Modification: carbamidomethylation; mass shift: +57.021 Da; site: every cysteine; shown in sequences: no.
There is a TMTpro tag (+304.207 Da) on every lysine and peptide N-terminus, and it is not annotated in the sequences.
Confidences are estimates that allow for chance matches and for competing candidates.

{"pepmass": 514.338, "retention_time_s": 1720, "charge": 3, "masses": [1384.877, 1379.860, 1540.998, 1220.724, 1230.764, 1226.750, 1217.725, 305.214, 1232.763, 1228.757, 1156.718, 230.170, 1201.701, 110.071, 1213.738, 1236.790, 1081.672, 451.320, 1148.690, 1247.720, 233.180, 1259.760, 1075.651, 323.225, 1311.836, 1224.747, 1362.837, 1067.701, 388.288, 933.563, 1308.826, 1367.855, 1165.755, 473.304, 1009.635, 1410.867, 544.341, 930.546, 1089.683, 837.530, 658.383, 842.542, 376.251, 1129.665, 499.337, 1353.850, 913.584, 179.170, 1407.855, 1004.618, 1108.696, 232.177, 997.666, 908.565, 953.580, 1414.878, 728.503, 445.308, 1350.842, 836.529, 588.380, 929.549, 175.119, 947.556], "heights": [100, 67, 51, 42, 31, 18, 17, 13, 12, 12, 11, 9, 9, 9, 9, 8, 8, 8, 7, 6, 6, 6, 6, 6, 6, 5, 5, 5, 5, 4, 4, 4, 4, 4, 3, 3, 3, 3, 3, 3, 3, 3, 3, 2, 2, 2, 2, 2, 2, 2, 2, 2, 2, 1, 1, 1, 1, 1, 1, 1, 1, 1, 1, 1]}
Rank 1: APAGGKK
How sure: 0.90
Lower-ranked matches: nothing close
Modifications: only the fixed ones | Molecular formula: C51[13C]21H124N12[15N]6O17 | Share of listed intensity explained: 16% | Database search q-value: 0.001 | Protein match: Histone H2A (H2ax, A0ABK0LP96) | Residues: 129-135 | Organism: Rattus norvegicus | Observed mass: 1539.992 Da
Explained peaks: 305.214 is intact tag, 376.251 is b1, 445.308 is a2, 451.320 is y1, 473.304 is b2, 499.337 is y4^2, 544.341 is b3, 658.383 is b5, 997.666 is y4, 1165.755 is y6, 1540.998 is parent

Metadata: Source species: Rattus norvegicus. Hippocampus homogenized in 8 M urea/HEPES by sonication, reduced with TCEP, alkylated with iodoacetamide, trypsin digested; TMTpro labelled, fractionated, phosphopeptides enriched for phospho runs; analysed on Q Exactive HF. The proteins were cleaved with trypsin. The spectra were recorded on Q Exactive HF.